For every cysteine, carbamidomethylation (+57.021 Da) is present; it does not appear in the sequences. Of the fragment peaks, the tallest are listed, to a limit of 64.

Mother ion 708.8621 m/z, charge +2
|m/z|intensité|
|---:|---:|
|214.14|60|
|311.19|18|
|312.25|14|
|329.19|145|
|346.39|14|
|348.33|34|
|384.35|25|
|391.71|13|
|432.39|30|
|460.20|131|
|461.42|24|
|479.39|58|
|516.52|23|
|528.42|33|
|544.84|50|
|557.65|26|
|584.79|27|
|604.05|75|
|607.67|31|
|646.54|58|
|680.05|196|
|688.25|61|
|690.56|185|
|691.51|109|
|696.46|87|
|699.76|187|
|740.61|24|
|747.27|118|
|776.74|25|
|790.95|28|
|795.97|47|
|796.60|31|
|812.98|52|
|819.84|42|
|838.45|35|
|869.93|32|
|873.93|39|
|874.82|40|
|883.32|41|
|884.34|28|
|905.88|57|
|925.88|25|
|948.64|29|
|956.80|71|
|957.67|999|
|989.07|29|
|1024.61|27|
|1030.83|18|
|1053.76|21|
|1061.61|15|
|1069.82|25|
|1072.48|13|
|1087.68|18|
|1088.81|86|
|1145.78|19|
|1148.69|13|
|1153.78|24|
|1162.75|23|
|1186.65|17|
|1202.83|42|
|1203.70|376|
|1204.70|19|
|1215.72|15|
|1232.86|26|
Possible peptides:
- NVDMPITNALYR[+10.0083]	firm, 99%
Mods: a heavy SILAC label on R12 | Mass error: -0.7 ppm | Matched intensity: 55% | Bond coverage: 7 of 11 | Protein's organism: Staphylococcus aureus | Neutral mass: 1415.710 Da | Residues whose order the peaks leave open: N1-V2, P5-I6, N8-L10
Fragment assignments:
- 957.67: y8
- 1203.70: y10
- 699.76: precursor-H2O^2
- 329.19: b3
- 460.20: b4
- 747.27: y6
- 1088.81: y9
- 214.14: b2
- 646.54: y5
- 479.39: y8^2
- 544.84: y9^2
- 348.33: y2
- 432.39: a4
- 1232.86: b11
- 311.19: b3-H2O

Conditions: The sample analysed here came from Staphylococcus aureus subsp. aureus str. Newman. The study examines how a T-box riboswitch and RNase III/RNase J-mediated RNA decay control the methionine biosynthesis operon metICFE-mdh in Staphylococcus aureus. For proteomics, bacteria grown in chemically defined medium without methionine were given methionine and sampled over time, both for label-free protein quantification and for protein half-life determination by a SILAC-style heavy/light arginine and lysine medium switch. Digestion of the proteins employed trypsin. MS2 resolution: low (0.5 m/z tolerance).